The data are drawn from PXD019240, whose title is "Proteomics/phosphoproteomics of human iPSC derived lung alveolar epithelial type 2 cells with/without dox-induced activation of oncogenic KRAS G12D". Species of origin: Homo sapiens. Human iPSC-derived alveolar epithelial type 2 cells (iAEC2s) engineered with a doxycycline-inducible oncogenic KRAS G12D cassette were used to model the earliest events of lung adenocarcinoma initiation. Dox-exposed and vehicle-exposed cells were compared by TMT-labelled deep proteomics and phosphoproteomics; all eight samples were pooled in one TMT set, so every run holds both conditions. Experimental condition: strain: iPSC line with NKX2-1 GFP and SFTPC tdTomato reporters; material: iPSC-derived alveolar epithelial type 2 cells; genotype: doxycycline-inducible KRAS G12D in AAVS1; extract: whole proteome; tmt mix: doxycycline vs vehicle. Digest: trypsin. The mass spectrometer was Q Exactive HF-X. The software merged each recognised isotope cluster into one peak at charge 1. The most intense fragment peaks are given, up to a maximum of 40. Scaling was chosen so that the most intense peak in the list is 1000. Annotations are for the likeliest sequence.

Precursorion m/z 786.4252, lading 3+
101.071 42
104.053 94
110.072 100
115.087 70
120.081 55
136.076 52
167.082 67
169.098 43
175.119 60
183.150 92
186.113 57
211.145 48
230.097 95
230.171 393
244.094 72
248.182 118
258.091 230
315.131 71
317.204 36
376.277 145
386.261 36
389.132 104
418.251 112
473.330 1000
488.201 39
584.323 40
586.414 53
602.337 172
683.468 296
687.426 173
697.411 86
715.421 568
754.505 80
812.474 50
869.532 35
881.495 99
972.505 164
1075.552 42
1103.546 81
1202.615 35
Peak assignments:
101.071	imm Q
104.053	imm M
169.098	int. AP
183.150	int. LP-CO
211.145	int. LP
230.097	int. PC(+57.02)-CO
230.171	cleaved tag
244.094	int. QD
258.091	int. PC(+57.02)
315.131	int. AQD
317.204	b1
376.277	y1
389.132	int. PC(+57.02)M
418.251	b2
473.330	y2
488.201	int. PC(+57.02)MV
584.323	b4-H2O
586.414	y3
602.337	b4
683.468	y4
687.426	a5
697.411	b5-H2O
715.421	b5
754.505	y5
812.474	b6
869.532	y6
972.505	b7
1075.552	a8
1103.546	b8
1202.615	b9
Matches:
1. (+229.16)-STPSLPC(+57.02)MVSAQDAPLPK(+229.16) [99%]
PTMs: a TMT 6/10/11-plex tag on the N-terminus, carbamidomethylation on C7 and a TMT 6/10/11-plex tag on K18; Molecular formula: C97[13C]8H175N23[15N]2O31S2; Explained intensity: 86%; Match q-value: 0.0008; Protein match: A-kinase anchor protein 13 (AKAP13, Q12802)